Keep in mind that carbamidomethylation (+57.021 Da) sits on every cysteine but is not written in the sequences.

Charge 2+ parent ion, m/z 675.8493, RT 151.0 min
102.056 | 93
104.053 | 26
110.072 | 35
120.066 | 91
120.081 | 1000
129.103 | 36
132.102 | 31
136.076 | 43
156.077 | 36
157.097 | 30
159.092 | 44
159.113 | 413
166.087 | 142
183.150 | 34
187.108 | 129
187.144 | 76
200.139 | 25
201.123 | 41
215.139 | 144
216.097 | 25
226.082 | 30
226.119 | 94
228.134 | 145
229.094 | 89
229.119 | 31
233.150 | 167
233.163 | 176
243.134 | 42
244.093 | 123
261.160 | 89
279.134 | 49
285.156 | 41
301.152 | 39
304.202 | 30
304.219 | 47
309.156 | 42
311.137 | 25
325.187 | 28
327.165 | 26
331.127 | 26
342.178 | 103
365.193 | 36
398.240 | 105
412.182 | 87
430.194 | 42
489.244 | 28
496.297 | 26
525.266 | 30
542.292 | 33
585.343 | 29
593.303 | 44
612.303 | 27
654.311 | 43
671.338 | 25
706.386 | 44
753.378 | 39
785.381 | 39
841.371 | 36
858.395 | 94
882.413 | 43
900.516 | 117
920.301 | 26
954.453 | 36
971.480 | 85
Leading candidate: SVNESLNNLFIT
Assignment confidence: 99%
Runners-up: none found
Chemical formula: C59H95N15O21; Theoretical neutral mass: 1349.6827 Da; Error: +1.0 ppm; Protein: Clathrin heavy chain 1 (CLTC, Q00610)
Interpreted peaks:
120.08,F immonium
159.11,a2
233.16,internal LF-CO
233.15,y2
228.13,internal LN
215.14,y2-H2O
187.11,b2
244.09,internal NE
342.18,internal LNN
858.40,b8
102.06,y1-H2O
120.07,y1
229.09,internal NN
261.16,internal LF
412.18,b4-H2O
971.48,b9
430.19,b4
201.12,internal SL
301.15,b3
954.45,b9-NH3
841.37,b8-NH3
226.08,internal NE-H2O
489.24,internal NNLF
612.30,b6-H2O
331.13,internal NES
200.14,internal LN-CO
216.10,internal NE-CO

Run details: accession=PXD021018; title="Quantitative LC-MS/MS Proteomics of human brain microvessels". This one is from Homo sapiens. Label-free quantitative proteomics of microvessels isolated from human brain samples to measure drug-metabolizing enzymes, transporters and other proteins for use in physiologically based pharmacokinetic models. The samples are individual donor brains. Sample details: material: brain microvessels; extract: tryptic peptides (FASP). Protease: trypsin. The instrument in this experiment was Q Exactive HF; ions were fragmented by HCD.